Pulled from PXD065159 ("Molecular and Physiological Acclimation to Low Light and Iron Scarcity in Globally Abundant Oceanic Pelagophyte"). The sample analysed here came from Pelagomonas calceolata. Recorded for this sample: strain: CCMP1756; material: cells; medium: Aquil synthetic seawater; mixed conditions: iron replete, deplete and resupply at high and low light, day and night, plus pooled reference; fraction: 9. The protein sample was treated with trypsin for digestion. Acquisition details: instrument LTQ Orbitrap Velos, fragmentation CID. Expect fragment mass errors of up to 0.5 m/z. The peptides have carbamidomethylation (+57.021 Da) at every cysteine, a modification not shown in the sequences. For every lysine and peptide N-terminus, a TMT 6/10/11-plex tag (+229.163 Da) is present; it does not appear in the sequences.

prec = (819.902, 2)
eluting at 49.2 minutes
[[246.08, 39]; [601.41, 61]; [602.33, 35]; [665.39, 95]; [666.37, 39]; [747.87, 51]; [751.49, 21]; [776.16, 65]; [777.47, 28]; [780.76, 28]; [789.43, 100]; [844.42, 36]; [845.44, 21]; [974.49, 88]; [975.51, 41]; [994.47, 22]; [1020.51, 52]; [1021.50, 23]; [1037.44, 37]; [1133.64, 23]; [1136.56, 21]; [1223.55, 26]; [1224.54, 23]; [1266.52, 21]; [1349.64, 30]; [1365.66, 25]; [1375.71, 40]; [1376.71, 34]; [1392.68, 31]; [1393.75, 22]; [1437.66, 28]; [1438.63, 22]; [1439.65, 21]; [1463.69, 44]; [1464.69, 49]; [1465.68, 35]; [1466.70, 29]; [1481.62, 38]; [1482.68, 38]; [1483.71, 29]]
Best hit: WGEQEDYEVVR
Conf.: very strong
Could also be: nothing close
PTMs: only the fixed ones; Formula: C70[13C]4H108N17[15N]O24; Calculated mass: 1637.7888 Da; Explained intensity: 37%; Bonds covered: 6 of 10; Taxon: Pelagomonas calceolata; Observed mass: 1637.789 Da; Order taken from the database: G2-E3, Q4-D6, Y7-E8
Fragment assignments: y5 at 665.39, y5 isotope at 666.37, b6 at 974.49, b6 isotope at 975.51, y8-NH3 at 1020.51, y8-NH3 isotope at 1021.50, y8 at 1037.44, y10 at 1223.55, y10 isotope at 1224.54, b8 at 1266.52, b9 at 1365.66, b10 at 1464.69, b10 isotope at 1465.68